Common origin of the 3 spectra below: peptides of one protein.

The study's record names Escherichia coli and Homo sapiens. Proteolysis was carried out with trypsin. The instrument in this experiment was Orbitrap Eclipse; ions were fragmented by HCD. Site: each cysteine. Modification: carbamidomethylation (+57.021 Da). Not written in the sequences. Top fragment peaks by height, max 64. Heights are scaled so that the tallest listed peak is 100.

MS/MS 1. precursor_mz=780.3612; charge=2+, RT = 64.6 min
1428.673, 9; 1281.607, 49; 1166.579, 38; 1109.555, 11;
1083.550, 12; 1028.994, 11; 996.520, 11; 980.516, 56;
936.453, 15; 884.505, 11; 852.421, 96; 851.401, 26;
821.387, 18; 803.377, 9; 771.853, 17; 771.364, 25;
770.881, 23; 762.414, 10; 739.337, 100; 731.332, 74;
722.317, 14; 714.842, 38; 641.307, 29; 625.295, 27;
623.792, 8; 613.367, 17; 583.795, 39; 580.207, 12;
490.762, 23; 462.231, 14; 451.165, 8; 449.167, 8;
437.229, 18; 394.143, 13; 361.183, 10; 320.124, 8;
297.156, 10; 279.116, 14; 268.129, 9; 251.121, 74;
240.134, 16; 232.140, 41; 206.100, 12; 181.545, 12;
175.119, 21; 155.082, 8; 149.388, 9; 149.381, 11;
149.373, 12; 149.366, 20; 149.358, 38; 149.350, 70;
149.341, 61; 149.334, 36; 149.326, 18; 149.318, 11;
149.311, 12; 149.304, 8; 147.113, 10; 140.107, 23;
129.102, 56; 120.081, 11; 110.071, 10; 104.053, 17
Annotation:
mz,ion
104.053,Imm-M
120.081,Imm-F
175.119,y1
232.140,y2
251.121,a2
279.116,b2
320.124,int FN[Deamidated]G
361.183,y3
394.143,b3
449.167,int FN[Deamidated]GE
451.165,b4
462.231,y4
490.762,y8^2
580.207,b5
583.795,y10^2
625.295,y5
641.307,y11^2
714.842,y12^2
722.317,y6-17
739.337,y6
771.853,parent-17^2
803.377,b7-18
821.387,b7
852.421,y7
980.516,y8
1109.555,y9
1166.579,y10
1281.607,y11
1428.673,y12
ID: MFN[Deamidated]GEKINYTEGR, probability 99%

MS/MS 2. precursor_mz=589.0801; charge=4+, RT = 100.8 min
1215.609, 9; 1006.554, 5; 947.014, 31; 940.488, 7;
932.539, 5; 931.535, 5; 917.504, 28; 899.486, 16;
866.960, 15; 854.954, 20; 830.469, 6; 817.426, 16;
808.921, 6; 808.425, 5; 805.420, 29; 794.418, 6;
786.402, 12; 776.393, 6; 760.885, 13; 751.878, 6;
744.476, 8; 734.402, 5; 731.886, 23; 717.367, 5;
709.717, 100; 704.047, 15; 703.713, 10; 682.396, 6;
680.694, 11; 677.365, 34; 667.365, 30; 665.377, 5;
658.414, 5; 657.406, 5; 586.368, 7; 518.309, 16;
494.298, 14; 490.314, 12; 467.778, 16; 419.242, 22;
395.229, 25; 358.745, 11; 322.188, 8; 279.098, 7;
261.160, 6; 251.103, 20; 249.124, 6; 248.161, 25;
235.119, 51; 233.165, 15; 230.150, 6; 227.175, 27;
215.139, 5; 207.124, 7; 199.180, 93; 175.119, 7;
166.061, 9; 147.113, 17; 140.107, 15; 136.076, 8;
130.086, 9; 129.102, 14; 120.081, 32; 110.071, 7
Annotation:
mz,ion
110.071,Imm-H
120.081,Imm-F
129.102,y1-18
130.086,y1-17
147.113,y1
199.180,a2
207.124,int PH-28
227.175,b2
230.150,y2-18
235.119,int PH
248.161,y2
249.124,int FT
322.188,int HK[Propionyl]
395.229,y3
419.242,int PHK[Propionyl]
494.298,y4
518.309,int PHK[Propionyl]V
665.377,b11-18^2
667.365,y12^2
677.365,y17^3
709.717,y18^3
731.886,y13^2
744.476,b6
794.418,int PHK[Propionyl]VFE
805.420,y14^2
854.954,y15^2
947.014,y16^2
1006.554,y9
ID: LLPHK[Propionyl]VFEGNRPTNSIVFTK, probability 90%

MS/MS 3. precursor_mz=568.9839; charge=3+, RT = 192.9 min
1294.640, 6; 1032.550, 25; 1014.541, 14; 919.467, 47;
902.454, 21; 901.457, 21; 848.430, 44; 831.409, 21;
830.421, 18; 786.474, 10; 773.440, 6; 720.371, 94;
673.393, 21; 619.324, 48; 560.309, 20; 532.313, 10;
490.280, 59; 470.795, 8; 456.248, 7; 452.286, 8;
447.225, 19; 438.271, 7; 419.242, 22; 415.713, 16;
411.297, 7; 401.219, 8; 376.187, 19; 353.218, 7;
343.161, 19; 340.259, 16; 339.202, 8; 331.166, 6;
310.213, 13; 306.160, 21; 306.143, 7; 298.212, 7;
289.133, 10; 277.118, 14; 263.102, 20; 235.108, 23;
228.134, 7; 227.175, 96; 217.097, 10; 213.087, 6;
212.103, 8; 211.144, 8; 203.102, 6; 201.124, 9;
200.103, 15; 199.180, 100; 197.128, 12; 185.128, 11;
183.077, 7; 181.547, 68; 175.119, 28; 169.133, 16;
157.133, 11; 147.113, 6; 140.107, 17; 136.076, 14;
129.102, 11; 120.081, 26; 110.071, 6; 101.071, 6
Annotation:
mz,ion
101.071,Imm-Q
120.081,Imm-F
157.133,int LA-28
175.119,y1
185.128,int LA
199.180,a2
200.103,int AQ
227.175,b2
235.108,int N[Deamidated]F-28
263.102,int N[Deamidated]F
289.133,y2-17
298.212,int LLA
306.160,y2
340.259,b3
376.187,int N[Deamidated]FL
411.297,b4
415.713,y7-18^2
419.242,y3
447.225,int LAN[Deamidated]F
490.280,y4
619.324,y5
673.393,b6
720.371,y6
786.474,b7
830.421,y7-18
831.409,y7-17
848.430,y7
901.457,y8-18
902.454,y8-18+i
919.467,y8
1014.541,y9-18
1032.550,y9
1294.640,y11
ID: ILLAN[Deamidated]FLAQTEALMR, probability 95%

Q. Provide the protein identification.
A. Glucose-6-phosphate isomerase (GPI, P06744, Homo sapiens).

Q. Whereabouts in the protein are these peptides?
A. MFNGEKINYTEGR (84-96), ILLANFLAQTEALMR (424-438), LLPHKVFEGNRPTNSIVFTK (462-481).

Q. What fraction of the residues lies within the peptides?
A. 48 of 558 amino acid residues (9%).